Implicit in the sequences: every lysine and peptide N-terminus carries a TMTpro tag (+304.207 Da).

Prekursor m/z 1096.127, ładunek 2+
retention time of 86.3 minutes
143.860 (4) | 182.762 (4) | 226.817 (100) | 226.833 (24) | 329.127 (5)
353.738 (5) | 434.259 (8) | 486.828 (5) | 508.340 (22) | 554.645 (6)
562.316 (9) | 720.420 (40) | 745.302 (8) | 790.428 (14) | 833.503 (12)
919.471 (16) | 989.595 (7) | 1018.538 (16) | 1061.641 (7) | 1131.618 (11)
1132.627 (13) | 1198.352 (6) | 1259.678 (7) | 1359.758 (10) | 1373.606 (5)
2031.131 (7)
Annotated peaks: 434.259 = b(1), 508.340 = y(2), 562.316 = b(3), 720.420 = y(4), 790.428 = b(5), 833.503 = y(5), 919.471 = b(6), 989.595 = y(7), 1018.538 = b(7), 1131.618 = b(8), 1132.627 = b(8) isotope, 1259.678 = b(10)
Proposed peptides:
1) EAGIDEVIAGVLPDGK	99%
Chemical formula: C85[13C]14H165N19[15N]4O31
Theoretical neutral mass: 2190.2393 Da
Intensity explained: 47%
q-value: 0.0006

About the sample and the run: Peptides were produced with trypsin as the protease. Spectrometer: Orbitrap Fusion Lumos.